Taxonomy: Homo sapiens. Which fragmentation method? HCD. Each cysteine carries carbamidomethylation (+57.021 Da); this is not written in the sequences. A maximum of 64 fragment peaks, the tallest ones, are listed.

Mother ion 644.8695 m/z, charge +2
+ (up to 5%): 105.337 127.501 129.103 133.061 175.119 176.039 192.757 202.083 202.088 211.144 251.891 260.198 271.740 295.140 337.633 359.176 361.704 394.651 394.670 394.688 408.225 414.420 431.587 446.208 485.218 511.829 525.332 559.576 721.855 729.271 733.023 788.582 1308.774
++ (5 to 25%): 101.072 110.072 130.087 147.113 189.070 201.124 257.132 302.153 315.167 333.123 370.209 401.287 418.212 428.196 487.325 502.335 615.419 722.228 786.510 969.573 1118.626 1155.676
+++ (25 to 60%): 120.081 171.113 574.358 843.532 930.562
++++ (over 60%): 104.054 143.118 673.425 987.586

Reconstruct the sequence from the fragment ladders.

The precursor is at m/z 644.8695, its charge is 2+, and its neutral mass is 1287.724 Da.

Take water plus a proton (19.018) as the start and read the y series from the C-terminus:
y1 147.113: +128.095 = K
y2 260.198: +113.085 = L/I
y4 487.325: +227.127 = a gap (could be A + R, or L/I + N, or Q + V, in either order)
y5 574.358: +87.033 = S
y6 673.425: +99.067 = V
y7 786.510: +113.085 = L/I
y8 843.532: +57.022 = G
y9 930.562: +87.030 = S
y10 987.586: +57.024 = G
y11 1118.626: +131.040 = M
Step from the last y ion to MH+: 170.11 = a gap (could be A + V, or G + L/I, in either order)

b series read N-terminus first; origin at a proton (1.007):
b2 171.113: +170.106 = a gap (could be A + V, or G + L/I, in either order)
b3 302.153: +131.040 = M
b4 359.176: +57.023 = G
b5 446.208: +87.032 = S

Together the steps give <gap 170.106>MGSGLVS<gap 227.127>LK, with each open stretch written as its mass. Any L could be I.

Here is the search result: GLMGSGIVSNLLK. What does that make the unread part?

170.106: GL, 170.106 by calculation
227.127: NL, 227.127 by calculation
Peptide mass: 1287.722 Da (calculated).

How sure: 99%
Fragment annotation: 104.054 imm. M | 129.103 y1-H2O+ | 130.087 y1-NH3+ | 143.118 a2+ | 147.113 y1+ | 171.113 b2+ | 189.070 internal MG | 202.083 internal SN | 260.198 y2+ | 302.153 b3+ | 315.167 internal SNL | 333.123 internal MGSG | 359.176 b4+ | 418.212 a5+ | 428.196 b5-H2O+ | 446.208 b5+ | 485.218 b6-H2O+ | 487.325 y4+ | 574.358 y5+ | 673.425 y6+ | 786.510 y7+ | 843.532 y8+ | 930.562 y9+ | 969.573 y10-H2O+ | 987.586 y10+ | 1118.626 y11+